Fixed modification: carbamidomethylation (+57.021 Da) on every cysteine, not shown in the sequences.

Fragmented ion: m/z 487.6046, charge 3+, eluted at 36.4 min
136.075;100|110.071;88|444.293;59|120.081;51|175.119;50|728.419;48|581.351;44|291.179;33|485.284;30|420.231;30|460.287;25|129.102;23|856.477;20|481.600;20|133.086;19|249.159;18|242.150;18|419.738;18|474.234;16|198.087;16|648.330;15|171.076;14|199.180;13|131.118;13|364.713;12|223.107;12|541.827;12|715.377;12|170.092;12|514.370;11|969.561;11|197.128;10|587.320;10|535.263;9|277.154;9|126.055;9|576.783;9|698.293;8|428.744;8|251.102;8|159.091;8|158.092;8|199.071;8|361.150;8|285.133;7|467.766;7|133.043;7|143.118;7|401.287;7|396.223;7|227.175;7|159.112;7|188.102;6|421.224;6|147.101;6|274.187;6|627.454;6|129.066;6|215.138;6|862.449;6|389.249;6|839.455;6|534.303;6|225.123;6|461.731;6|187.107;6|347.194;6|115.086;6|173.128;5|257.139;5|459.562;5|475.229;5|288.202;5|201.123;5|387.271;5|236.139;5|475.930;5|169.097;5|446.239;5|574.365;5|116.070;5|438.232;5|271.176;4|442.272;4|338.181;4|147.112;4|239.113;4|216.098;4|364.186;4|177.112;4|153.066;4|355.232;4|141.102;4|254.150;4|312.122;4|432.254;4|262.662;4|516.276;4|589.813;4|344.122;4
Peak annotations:
136.075 → imm(Y)
110.071 → imm(H)
444.293 → y4
120.081 → imm(F)
175.119 → y1
728.419 → y6
581.351 → y5
291.179 → y5^2
485.284 → y8^2
420.231 → y7-NH3^2
856.477 → y7
481.600 → p-H2O^3
249.159 → internal YL-CO
242.150 → internal LQ
474.234 → b4-H2O
198.087 → b2-H2O
199.180 → internal LL-CO
364.713 → y6^2
223.107 → internal SY-CO
541.827 → y9^2
715.377 → b6-H2O
969.561 → y8
587.320 → b5-H2O
277.154 → internal YL
428.744 → y7^2
251.102 → internal SY
158.092 → y1-NH3
199.071 → b2-NH3
361.150 → b3-H2O
285.133 → internal FH
227.175 → internal LL
188.102 → a2
274.187 → y2
862.449 → b7-H2O
839.455 → y7-NH3
257.139 → internal FH-CO
387.271 → y3
216.098 → b2
364.186 → internal SYL
355.232 → internal LLQ
Ranked matches:
1. QSYLLQFHGLVR	0.99
Elemental formula: C68H105N19O17 | Calculated mass: 1459.7936 Da | Mass error: -1.1 ppm | Backbone bonds with an ion: 10 of 11 | Taxon: Homo sapiens | Observed mass: 1459.792 Da

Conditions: Source species: Homo sapiens. Recorded for this sample: material: urine; clinical group: healthy; extract: protein fraction (ultrafiltration retentate, digested); fraction: fraction 7-9; method: LC-MS/MS, Q Exactive. Fragmentation = HCD.